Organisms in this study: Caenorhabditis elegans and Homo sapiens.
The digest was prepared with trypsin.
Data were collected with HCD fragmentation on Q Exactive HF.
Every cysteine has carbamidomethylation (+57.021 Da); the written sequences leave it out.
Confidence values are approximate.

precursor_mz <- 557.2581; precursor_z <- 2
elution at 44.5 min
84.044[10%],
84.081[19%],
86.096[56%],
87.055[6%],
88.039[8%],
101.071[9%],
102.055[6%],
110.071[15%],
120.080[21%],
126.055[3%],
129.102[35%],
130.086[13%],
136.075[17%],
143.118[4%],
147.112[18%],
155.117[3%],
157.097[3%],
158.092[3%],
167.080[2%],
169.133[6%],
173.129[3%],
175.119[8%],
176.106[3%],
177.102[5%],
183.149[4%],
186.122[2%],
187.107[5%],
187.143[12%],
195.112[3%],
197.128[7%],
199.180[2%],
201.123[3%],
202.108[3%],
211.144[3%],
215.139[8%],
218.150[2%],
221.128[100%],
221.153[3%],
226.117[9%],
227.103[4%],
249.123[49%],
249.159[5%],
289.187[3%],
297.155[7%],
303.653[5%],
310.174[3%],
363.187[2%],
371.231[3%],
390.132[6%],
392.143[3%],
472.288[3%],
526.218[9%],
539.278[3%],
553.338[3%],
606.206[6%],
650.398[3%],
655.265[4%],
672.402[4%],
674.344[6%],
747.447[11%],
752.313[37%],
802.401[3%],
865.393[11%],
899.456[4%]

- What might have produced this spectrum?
  TFLPEM[Dioxidation]SEK
Confidence: 90%

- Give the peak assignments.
  147.112 [y(1)], 363.187 [y(3)], 526.218 [y(4)], 655.265 [y(5)], 752.313 [y(6)], 865.393 [y(7)], 249.123 [b(2)], 129.102 [y(1)-H2O], 130.086 [y(1)-NH3], 221.128 [a(2)], 183.149 [internal LP-CO], 211.144 [internal LP], 227.103 [internal PE], 390.132 [internal PEM[Dioxidation]], 606.206 [internal PEM[Dioxidation]SE], 84.044 [imm. E-H2O], 84.081 [imm. K-NH3], 86.096 [imm. L/I], 102.055 [imm. E], 120.080 [imm. F]

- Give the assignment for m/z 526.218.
  mz=526.218; ion=y(4); description=the last 4 residues (MSEK), charge 1+

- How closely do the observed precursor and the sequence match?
  Using the theoretical m/z of 557.2603, one obtains an error of -3.9 ppm.

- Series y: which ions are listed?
  y1, y3, y4, y5, y6 and y7.